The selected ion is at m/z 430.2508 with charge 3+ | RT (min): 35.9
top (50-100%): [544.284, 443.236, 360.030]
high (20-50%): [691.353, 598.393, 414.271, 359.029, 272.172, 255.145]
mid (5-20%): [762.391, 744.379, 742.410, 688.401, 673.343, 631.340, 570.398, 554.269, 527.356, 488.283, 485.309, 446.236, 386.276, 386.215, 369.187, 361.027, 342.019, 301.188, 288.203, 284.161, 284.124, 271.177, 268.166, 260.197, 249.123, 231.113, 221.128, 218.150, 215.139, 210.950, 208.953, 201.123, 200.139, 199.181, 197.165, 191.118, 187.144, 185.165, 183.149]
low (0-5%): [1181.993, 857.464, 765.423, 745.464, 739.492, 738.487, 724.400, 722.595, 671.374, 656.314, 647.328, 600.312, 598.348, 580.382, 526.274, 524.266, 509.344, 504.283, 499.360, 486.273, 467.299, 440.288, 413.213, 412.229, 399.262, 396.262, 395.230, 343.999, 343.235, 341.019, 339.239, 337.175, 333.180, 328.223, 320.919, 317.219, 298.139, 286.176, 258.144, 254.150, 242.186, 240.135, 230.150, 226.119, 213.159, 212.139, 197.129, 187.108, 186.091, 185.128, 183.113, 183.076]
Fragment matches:
b2-NH3 183.113
int. IA 185.128
int. TI-CO 187.144
int. TI-H2O 197.129
b2 200.139
int. TI 215.139
int. FT-CO 221.128
int. FT-H2O 231.113
int. FT 249.123
y2-NH3 255.145
int. ATI-H2O 268.166
y2 272.172
b3-NH3 284.161
int. ATI 286.176
b3 301.188
int. TII 328.223
y6-H2O^2 337.175
y3-NH3 369.187
y3 386.215
a4 386.276
b4-H2O 396.262
int. ATII 399.262
b4 414.271
y4 443.236
y9-NH3^2 486.273
a5 499.360
b5-H2O 509.344
y5-H2O 526.274
b5 527.356
y5 544.284
a6 570.398
b6-H2O 580.382
b6 598.393
y6-H2O 673.343
y6 691.353
y7-H2O 744.379
b7 745.464
y7 762.391
y8-H2O 857.464
First choice: KATIIAFTGNPR
Reliability: 99%
Modified residues: none
Molecular formula: C58H97N17O16
Monoisotopic mass: 1287.7299 Da
Mass error: +0.5 ppm
Matched intensity: 52%
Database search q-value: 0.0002
Protein match: Carbohydrate isomerase, KpsF/GutQ family (CT0270, Q8KFQ2)
Residues: 94-105
Taxon: Chlorobaculum tepidum
Measured neutral mass: 1287.731 Da
Order taken from the database: K1-A2, P11-R12

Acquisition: Sample origin: Chlorobaculum tepidum TLS. The sample: material: extracellular sulfur globules; time: 40 hours post incubation. The peptides result from digestion with trypsin. These are HCD spectra.